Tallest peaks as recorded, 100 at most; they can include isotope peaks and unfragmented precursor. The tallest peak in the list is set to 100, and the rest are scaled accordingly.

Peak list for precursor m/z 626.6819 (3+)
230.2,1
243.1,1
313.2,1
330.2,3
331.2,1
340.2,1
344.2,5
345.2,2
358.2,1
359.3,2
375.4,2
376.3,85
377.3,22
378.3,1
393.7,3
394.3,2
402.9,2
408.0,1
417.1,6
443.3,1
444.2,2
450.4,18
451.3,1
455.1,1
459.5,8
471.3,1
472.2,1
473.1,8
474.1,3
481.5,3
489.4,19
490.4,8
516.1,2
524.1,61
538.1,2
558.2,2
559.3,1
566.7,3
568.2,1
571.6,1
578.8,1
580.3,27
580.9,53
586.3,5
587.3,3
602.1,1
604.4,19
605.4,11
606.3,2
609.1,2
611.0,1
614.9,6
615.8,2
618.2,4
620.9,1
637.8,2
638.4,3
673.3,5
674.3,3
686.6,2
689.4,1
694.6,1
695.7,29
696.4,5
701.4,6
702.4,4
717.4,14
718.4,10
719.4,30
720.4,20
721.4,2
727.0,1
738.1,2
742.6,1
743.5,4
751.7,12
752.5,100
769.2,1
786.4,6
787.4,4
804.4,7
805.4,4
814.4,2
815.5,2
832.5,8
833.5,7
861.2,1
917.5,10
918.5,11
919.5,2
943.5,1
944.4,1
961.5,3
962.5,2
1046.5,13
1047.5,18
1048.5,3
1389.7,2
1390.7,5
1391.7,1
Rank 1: (tmt)-DVC(cam)ISLEIDDLK(tmt)
Est. probability: 99%
Molecular formula: C76[13C]8H142N16[15N]2O27S
Error: +0.9 ppm
Intensity explained: 53%
Order not fixed by the main ion series: D1-I4
Fragment matches:
  376.3 y1+
  489.4 y2+
  604.4 y3+
  719.4 y4+
  832.5 y5+
  961.5 y6+
  481.5 y6++
  538.1 y7++
  717.4 b4+
  804.4 b5+
  917.5 b6+
  459.5 b6++
  1046.5 b7+
  524.1 b7++
  580.3 b8++
  1389.7 b10+
  695.7 b10++
  751.7 b11++
  701.4 y4-H2O+
  814.4 y5-H2O+
  786.4 b5-H2O+
  450.4 b6-H2O++
  377.3 y1+ M+1
  490.4 y2+ M+1
  805.4 b5+ M+1
  962.5 y6+ M+1

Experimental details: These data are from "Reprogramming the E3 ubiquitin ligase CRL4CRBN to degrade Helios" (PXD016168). The sample comes from Homo sapiens. The sample: run type: fraction series; strain: Jurkat; material: cells; health: T-cell acute lymphoblastic leukemia cell line; time: 4 hours; tmt channels: vehicle (DMSO) x3, ALV1 1 µM, ALV2 1 µM; fraction: 2. Digestion was done with trypsin. Acquired on Orbitrap Fusion Lumos with CID. Fragments were measured at unit resolution, so match them within 0.5 m/z.